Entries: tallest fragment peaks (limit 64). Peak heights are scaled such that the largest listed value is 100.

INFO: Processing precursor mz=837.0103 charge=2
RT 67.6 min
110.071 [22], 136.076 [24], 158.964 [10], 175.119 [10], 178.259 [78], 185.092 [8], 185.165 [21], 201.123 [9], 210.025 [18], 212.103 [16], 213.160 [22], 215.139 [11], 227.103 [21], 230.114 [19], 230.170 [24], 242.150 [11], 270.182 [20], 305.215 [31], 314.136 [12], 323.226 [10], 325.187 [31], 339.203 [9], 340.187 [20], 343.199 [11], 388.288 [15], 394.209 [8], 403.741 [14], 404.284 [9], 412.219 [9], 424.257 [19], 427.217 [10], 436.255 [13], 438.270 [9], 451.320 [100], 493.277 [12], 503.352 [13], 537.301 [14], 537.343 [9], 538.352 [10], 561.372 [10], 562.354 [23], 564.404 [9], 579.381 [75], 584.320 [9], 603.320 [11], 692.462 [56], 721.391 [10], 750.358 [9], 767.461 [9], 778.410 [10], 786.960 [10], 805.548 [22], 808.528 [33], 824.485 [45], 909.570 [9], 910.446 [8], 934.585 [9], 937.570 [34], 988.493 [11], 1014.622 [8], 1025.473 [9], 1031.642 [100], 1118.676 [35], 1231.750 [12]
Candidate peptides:
* VLGATLSPELIQK(tmtpro) (confidence 0.99)
Modified residues: a TMTpro tag on K13
Monoisotopic mass: 1672.0096 Da
Intensity explained: 55%
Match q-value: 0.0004
Order taken from the database: V1-L2, A4-T5
Assigned peaks: 451.320 [y1], 579.381 [y2], 692.462 [y3], 805.548 [y4], 934.585 [y5], 1031.642 [y6], 1118.676 [y7], 1231.750 [y8], 213.160 [b2], 270.182 [b3], 561.372 [y2-H2O], 562.354 [y2-NH3], 1014.622 [y6-NH3], 424.257 [b5-H2O], 537.343 [b6-H2O], 185.165 [a2], 185.092 [internal-SP], 201.123 [internal-LS], 212.103 [internal-GAT-H2O], 215.139 [internal-TL], 227.103 [internal-PE], 230.114 [internal-GAT], 242.150 [internal-IQ], 314.136 [internal-SPE], 340.187 [internal-PEL], 343.199 [internal-LGAT], 427.217 [internal-LSPE], 305.215 [tag ion]

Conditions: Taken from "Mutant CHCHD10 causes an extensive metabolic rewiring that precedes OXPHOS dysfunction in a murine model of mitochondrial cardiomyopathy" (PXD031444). The biological source of the sample is Mus musculus. Sample conditions: material: heart. Digestion: trypsin. Spectra were acquired by HCD fragmentation; the instrument was Orbitrap Fusion Lumos.